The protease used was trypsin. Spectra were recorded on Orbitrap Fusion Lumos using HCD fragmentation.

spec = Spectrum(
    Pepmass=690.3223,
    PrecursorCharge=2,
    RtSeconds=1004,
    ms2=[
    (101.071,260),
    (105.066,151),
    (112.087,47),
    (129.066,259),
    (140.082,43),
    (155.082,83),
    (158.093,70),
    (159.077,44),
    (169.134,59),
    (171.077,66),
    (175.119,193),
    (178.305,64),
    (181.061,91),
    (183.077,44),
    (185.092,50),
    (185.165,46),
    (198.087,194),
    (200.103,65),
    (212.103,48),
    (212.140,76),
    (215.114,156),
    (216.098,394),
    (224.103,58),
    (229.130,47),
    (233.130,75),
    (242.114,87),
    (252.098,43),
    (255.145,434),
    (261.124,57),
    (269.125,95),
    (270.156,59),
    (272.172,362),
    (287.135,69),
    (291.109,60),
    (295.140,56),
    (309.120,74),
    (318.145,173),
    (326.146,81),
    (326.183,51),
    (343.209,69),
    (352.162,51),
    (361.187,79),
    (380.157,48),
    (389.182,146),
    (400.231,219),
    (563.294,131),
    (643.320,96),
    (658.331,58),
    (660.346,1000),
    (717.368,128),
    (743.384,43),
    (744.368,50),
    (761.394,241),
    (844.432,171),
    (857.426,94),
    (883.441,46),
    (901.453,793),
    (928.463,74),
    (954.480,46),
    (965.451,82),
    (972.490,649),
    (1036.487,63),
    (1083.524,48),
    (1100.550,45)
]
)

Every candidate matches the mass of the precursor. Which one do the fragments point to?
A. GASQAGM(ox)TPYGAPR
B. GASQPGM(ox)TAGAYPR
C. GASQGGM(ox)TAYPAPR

A, that is, GASQAGM(ox)TPYGAPR.

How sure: 0.99
Peak labels:
101.071,a2+
112.087,immonium R-NH3
129.066,b2+
158.093,y1-NH3+
159.077,internal AS
175.119,y1+
198.087,b3-H2O+
200.103,internal QA
216.098,b3+
233.130,internal PY-CO
255.145,y2-NH3+
261.124,internal PY
269.125,internal ASQ-H2O
272.172,y2+
287.135,internal ASQ
318.145,internal PYG
326.146,b4-H2O+
326.183,y3-NH3+
343.209,y3+
389.182,internal PYGA
400.231,y4+
563.294,y5+
643.320,y6-NH3+
660.346,y6+
743.384,y7-H2O+
744.368,y7-NH3+
761.394,y7+
844.432,y8-CH4SO+
901.453,y9-CH4SO+
965.451,y9+
972.490,y10-CH4SO+
1036.487,y10+
1100.550,y11-CH4SO+